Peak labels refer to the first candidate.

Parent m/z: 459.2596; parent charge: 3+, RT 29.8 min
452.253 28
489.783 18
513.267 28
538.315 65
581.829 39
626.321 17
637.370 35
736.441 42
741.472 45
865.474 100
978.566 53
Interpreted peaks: 452.253 is y4, 637.370 is y5 +K(cam), 736.441 is y6 +V, 865.474 is y7 +E, 978.566 is y8 +I, 489.783 is y8++, 538.315 is y9++ +P, 581.829 is y10++ +S
Best candidate: NVSPIEVK(cam)FTGK, probable
Calculated monoisotopic mass: 1374.7507 Da
Explained intensity: 81%
Cleavages seen: 7 of 11
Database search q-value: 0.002
Neutral mass: 1374.757 Da
Residues the ladder does not order: N1-V2, F9-K12

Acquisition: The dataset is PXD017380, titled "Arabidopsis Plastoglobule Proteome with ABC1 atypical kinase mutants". The sample under study is from Arabidopsis thaliana. Sample details: strain: Col-0; time: 2.5 weeks growth; medium: soil, 16 hour photoperiod. Enzymatic digestion was performed using trypsin. Spectra were acquired on Q Exactive.